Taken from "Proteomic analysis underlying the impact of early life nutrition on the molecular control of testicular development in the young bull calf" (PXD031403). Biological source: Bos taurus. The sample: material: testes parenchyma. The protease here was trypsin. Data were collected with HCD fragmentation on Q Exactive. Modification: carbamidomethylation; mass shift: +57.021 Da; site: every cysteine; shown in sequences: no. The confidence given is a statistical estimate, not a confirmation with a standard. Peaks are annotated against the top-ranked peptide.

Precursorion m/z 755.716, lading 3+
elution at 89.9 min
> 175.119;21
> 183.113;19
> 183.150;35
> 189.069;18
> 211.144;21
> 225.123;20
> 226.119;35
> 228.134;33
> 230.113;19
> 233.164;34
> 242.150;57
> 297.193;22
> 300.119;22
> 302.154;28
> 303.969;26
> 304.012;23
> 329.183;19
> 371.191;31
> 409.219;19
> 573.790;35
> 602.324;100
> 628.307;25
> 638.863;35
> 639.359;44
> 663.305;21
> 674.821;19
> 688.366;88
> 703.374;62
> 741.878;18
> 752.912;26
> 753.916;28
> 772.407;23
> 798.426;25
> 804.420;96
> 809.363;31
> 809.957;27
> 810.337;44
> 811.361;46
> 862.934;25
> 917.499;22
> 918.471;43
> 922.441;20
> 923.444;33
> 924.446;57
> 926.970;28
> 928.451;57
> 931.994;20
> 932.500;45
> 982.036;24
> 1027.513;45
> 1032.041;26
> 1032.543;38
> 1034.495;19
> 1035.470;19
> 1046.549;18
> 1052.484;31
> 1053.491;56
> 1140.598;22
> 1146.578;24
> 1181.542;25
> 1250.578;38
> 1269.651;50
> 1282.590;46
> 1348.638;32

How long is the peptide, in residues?
20 residues.

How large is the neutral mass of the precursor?
Evaluating 3 × (m/z − 1.00728) gives 2264.126 Da.

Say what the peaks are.
300.119 -> b3, 371.191 -> int IQE, 602.324 -> y5, 674.821 -> b12++, 688.366 -> y18+++, 703.374 -> y6, 741.878 -> y13++, 798.426 -> y14++, 804.420 -> y7, 862.934 -> y15++, 917.499 -> y8, 918.471 -> y16-NH3++, 926.970 -> y16++, 1032.041 -> y18++, 1032.543 -> y18++ isotope, 1035.470 -> b9, 1046.549 -> y9, 1348.638 -> b12

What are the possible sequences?
* SDPIQELHDLAEITTPDRSK | high, 99%